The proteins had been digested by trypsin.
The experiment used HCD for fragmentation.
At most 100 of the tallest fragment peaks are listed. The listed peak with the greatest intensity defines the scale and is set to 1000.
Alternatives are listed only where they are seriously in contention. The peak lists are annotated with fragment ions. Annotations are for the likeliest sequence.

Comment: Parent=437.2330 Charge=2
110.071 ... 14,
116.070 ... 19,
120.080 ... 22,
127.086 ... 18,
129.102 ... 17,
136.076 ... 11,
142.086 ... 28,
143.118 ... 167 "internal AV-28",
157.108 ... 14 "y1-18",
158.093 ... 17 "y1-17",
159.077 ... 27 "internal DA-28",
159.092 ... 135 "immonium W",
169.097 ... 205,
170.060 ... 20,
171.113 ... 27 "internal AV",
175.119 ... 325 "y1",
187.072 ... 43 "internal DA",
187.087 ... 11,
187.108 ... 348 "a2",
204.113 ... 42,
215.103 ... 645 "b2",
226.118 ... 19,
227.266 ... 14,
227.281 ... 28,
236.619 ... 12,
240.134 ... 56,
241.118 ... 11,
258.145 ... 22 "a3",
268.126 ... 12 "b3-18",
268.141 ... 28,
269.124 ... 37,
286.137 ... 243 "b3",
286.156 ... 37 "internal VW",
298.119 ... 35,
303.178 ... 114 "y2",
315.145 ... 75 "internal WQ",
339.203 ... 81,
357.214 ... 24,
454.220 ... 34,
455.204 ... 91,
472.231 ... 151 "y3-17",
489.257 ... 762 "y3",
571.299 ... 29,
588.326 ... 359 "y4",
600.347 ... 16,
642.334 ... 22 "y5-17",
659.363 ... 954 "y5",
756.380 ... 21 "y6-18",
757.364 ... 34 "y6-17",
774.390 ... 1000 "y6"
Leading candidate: VDAVWQR (99%)
Elemental formula: C39H60N12O11; Explained intensity: 86%; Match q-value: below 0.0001; Neutral mass: 872.451 Da